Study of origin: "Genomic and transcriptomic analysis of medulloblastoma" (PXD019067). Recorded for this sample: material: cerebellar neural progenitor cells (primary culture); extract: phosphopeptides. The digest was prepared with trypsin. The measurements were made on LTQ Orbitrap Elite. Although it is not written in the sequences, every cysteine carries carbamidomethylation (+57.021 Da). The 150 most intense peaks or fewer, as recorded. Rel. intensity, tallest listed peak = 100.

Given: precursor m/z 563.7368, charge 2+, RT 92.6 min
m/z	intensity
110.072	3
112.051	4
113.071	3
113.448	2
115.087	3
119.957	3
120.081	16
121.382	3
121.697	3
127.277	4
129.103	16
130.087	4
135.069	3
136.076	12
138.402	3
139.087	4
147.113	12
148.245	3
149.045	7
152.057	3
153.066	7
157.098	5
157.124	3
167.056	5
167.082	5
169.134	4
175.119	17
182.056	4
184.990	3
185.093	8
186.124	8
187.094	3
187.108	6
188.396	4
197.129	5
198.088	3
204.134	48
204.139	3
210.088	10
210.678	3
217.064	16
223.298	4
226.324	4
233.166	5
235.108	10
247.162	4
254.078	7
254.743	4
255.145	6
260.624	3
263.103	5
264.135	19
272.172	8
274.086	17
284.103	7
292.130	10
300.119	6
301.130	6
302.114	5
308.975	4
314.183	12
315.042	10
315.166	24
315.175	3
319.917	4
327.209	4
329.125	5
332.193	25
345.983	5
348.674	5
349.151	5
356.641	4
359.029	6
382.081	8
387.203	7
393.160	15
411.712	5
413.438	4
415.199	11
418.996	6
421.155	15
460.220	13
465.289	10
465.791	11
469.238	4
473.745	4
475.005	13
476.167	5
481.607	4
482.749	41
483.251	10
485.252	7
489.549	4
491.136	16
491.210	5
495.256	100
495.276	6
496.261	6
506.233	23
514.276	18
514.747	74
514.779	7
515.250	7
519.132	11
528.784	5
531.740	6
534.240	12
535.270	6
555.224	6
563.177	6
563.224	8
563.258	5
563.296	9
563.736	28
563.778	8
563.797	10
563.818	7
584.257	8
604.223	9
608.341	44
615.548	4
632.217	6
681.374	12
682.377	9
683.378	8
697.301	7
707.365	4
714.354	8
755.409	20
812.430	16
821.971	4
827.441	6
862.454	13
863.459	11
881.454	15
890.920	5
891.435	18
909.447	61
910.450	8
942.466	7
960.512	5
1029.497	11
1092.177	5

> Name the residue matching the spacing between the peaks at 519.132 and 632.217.
The spacing comes out at 113.085. That corresponds to leucine or isoleucine (L/I), residue mass 113.084.

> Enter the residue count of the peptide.
It contains 9 residues.

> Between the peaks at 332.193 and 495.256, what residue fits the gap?
Peak-to-peak difference 163.063; matches tyrosine (Y), residue mass 163.063.

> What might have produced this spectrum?
1. M(+15.99)S(+79.97)GFIYQGK, firm

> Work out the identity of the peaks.
* 147.11 = y1
* 204.13 = y2
* 332.19 = y3
* 495.26 = y4
* 608.34 = y5
* 755.41 = y6
* 812.43 = y7
* 315.04 = b2
* 519.13 = b4
* 632.22 = b5
* 129.10 = y1-H2O
* 130.09 = y1-NH3
* 186.12 = y2-H2O
* 187.11 = y2-NH3
* 314.18 = y3-H2O
* 315.17 = y3-NH3
* 881.45 = y8-H3PO4
* 217.06 = b2-H3PO4
* 274.09 = b3-H3PO4
* 421.16 = b4-H3PO4
* 534.24 = b5-H3PO4
* 697.30 = b6-H3PO4
* 491.14 = a4
* 604.22 = a5
* 514.75 = p-H3PO4++
* 531.74 = p-CH4SO++
* 555.22 = p-NH3++
* 563.74 = p++
* 264.14 = internal YQ-CO
* 292.13 = internal YQ
* 349.15 = internal YQG
* 120.08 = F immonium
* 136.08 = Y immonium
* 496.26 = y4 isotope
* 515.25 = p-H3PO4++ isotope